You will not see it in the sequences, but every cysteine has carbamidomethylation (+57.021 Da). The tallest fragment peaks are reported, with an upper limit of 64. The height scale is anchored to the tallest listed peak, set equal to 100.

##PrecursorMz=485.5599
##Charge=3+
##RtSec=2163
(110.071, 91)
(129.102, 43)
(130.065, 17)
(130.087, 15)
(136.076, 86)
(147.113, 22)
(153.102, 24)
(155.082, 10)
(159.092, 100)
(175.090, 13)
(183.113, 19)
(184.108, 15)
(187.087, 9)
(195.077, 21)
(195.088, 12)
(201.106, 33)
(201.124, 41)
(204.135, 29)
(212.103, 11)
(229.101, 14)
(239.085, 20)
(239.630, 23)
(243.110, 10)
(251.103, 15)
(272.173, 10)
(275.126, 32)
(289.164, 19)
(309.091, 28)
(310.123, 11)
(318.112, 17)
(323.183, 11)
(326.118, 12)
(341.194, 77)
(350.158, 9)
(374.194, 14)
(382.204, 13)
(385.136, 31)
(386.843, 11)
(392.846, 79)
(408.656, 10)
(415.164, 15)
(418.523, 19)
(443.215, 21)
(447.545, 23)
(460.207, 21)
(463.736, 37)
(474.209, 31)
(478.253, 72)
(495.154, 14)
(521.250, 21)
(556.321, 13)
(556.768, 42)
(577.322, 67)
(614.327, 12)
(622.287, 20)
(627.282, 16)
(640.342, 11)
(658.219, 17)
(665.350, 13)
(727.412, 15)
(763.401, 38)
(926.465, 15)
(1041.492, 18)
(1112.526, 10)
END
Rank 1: NPMADYWVHHGK
Posterior probability: 99%
Alternatives: none
Modifications: none
Molecular formula: C66H91N19O17S
Calculated monoisotopic mass: 1453.6561 Da
Error: +1.2 ppm
Backbone bonds with an ion: 11 of 11
Residues the ladder does not order: none
Ion assignments: 110.071 (imm H), 129.102 (y1-H2O), 130.087 (y1-NH3), 136.076 (imm Y), 147.113 (y1), 159.092 (imm W), 184.108 (a2), 195.077 (b2-NH3), 195.088 (int HG), 201.106 (int PM-CO), 204.135 (y2), 212.103 (b2), 229.101 (int PM), 239.630 (y4(2+)), 275.126 (int HH), 289.164 (y5(2+)), 318.112 (int MAD), 323.183 (y3-H2O), 326.118 (b3-NH3), 341.194 (y3), 374.194 (int VHH), 382.204 (y6(2+)), 415.164 (int PMAD), 447.545 (y11(3+)), 463.736 (y7(2+)), 478.253 (y4), 521.250 (y8(2+)), 556.768 (y9(2+)), 577.322 (y5), 622.287 (y10(2+)), 763.401 (y6), 926.465 (y7), 1041.492 (y8), 1112.526 (y9)

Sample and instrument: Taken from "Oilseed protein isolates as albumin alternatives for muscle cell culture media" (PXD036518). Sample details: organism: Brassica napus; material: rapeseed protein isolate; extract: alkaline extraction, acid precipitation, soluble at pH 7.2, ultrafiltration 3 kDa. The proteins underwent trypsin digestion. How were the spectra acquired? On Orbitrap Exploris 480, using HCD.